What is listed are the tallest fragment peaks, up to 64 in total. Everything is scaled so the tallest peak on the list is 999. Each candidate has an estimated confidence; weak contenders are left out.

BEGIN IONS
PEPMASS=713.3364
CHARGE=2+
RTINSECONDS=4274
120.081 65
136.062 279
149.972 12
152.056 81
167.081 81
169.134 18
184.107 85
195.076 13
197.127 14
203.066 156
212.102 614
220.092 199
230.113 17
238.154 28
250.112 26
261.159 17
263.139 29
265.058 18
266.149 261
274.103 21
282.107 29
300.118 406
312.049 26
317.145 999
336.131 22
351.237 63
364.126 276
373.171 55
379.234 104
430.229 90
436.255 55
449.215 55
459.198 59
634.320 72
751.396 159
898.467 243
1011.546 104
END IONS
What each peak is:
mz,ion
220.092,y2+ +NS
317.145,y3+ +P
430.229,y4+ +L
265.058,b2+ +S(ph)P
364.126,b3+ +V
203.066,y2-NH3+
300.118,y3-NH3+
167.081,b2-H3PO4+
266.149,b3-H3PO4+
379.234,b4-H3PO4+
459.198,b4-H2O+
436.255,b5-H3PO4+
751.396,b8-H3PO4+
898.467,b9-H3PO4+
1011.546,b10-H3PO4+
336.131,a3+
169.134,int PV-CO
184.107,int PN-CO
197.127,int PV
212.102,int PN
261.159,int FL
274.103,int GSE
373.171,int GSEV
120.081,Imm-F
Best hit: S(ph)PVIGSEVFLPNS
Chance of being right: 0.99
Modifications: phosphorylation on S1 | Precursor mass error: -0.4 ppm | Share of listed intensity explained: 85% | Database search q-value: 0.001 | Protein: Protein PML (PML, P29590) | Residues whose order the peaks leave open: S1-P2, I4-F9, N12-S13

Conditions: The biological source of the sample is Homo sapiens. Experimental condition: material: cancer cell line. Proteolysis: trypsin. Instrument: Q Exactive Plus.